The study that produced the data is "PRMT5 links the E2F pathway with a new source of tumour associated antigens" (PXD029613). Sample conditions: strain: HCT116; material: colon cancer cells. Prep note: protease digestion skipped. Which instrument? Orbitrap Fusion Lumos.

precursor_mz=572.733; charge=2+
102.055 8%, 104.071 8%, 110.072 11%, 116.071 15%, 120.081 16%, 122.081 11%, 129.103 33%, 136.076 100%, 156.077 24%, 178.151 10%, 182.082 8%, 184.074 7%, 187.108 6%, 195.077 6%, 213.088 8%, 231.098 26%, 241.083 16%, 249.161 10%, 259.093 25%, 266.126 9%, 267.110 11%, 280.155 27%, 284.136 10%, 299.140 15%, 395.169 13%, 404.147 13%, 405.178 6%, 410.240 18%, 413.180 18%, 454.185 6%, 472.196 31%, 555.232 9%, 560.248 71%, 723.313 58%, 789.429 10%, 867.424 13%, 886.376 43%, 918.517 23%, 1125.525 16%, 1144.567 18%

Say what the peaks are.
y1 +H at 156.08; y2 +Q at 284.14; y3 +E at 413.18; y4 +F at 560.25; y5 +Y at 723.31; y6 +Y at 886.38; b2 +EE at 259.09; y2-H2O at 266.13; y2-NH3 at 267.11; y3-H2O at 395.17; b2-H2O at 241.08; b3-H2O at 404.15; a1 at 102.06; a2 at 231.10; internal-FEQ at 405.18; imm. H at 110.07; imm. F at 120.08; imm. Y at 136.08

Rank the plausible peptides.
* EEYYFEQH [99%]

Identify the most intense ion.
You are looking at imm. Y at m/z 136.076, which corresponds to the immonium ion of tyrosine.

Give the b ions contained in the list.
b2.